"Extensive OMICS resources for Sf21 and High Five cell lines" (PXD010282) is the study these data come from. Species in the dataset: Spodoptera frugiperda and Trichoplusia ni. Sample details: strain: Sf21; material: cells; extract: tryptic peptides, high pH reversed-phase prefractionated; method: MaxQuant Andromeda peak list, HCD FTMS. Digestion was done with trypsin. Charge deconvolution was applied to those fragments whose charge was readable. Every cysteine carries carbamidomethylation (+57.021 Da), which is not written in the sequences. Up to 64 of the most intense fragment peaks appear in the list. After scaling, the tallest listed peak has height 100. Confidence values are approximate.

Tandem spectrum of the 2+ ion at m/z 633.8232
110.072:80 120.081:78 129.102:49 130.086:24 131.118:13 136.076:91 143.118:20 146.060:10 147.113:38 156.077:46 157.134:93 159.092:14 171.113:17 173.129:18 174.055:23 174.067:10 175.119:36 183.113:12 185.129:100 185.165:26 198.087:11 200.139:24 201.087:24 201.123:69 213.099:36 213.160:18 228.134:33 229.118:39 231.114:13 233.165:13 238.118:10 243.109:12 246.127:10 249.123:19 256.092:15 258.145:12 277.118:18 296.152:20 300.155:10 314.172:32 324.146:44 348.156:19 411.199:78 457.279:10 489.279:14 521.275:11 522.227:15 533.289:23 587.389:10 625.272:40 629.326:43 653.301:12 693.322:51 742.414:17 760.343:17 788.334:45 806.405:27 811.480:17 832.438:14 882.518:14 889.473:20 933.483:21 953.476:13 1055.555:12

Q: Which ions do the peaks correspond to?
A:
  120.081 imm(F)
  129.102 y1-H2O
  130.086 y1-NH3
  147.113 y1
  157.134 a2
  185.129 b2
  314.172 b3
  348.156 internal AEF
  457.279 y4-CH4SO
  521.275 y4
  629.326 y6-CH4SO
  693.322 y6
  742.414 y7-CH4SO
  806.405 y7
  889.473 y8-CH4SO
  953.476 y8

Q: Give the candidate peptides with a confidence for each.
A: LAEFLGDQM[Oxidation]VK
ID confidence: 99%

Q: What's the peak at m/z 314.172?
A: m/z 314.172, ion b3, the first 3 residues (LAE), charge 1+.

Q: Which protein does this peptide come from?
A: DNA polymerase epsilon catalytic subunit (LOC118275632, A0A9R0DDN0, Spodoptera frugiperda), residues 1058 to 1068 (other genes whose proteins hold it: 2).